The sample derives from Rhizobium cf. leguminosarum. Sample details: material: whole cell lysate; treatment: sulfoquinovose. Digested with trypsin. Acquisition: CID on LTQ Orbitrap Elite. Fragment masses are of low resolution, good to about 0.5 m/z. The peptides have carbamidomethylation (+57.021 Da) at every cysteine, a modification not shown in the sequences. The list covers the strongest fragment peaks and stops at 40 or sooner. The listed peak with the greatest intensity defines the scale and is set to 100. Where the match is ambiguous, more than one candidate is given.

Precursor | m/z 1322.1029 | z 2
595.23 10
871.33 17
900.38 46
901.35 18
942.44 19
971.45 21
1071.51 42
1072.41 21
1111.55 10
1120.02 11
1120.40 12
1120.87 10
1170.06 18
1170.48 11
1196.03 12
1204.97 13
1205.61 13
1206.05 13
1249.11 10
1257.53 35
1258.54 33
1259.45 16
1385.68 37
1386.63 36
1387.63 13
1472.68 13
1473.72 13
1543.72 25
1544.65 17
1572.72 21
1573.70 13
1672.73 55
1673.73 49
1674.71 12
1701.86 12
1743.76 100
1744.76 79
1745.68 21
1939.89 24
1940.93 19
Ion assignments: 900.38 is y9+, 971.45 is y10+ +A, 1386.63 is y15+, 1572.72 is y17+ +GE, 1701.86 is y18+ +E, 871.33 is b9+, 942.44 is b10+ +A, 1071.51 is b11+ +E, 1257.53 is b13+ +GE, 1385.68 is b15+ +GA, 1472.68 is b16+ +S, 1543.72 is b17+ +A, 1672.73 is b18+ +E, 1743.76 is b19+ +A, 1939.89 is b21+ +PV, 1120.02 is b24++ +LAD, 1204.97 is b26++ +VA, 1111.55 is b12-NH3+, 901.35 is y9+ isotope, 1072.41 is b11+ isotope, 1387.63 is y15+ isotope, 1473.72 is b16+ isotope, 1544.65 is b17+ isotope, 1573.70 is y17+ isotope, 1673.73 is b18+ isotope, 1744.76 is b19+ isotope, 1940.93 is b21+ isotope
Matches:
- RGAEGEEAAAEGEGASAEAPVLADVASE - high
Modified residues: none
Monoisotopic mass: 2642.1944 Da
Precursor error: -1.2 ppm
Matched intensity: 80%
Bonds covered: 12 of 27
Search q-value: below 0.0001
Neutral mass: 2642.191 Da
Residues the ladder does not order: R1-A9, G12-E13, G14-A15, P20-V21, L22-D24, V25-A26, S27-E28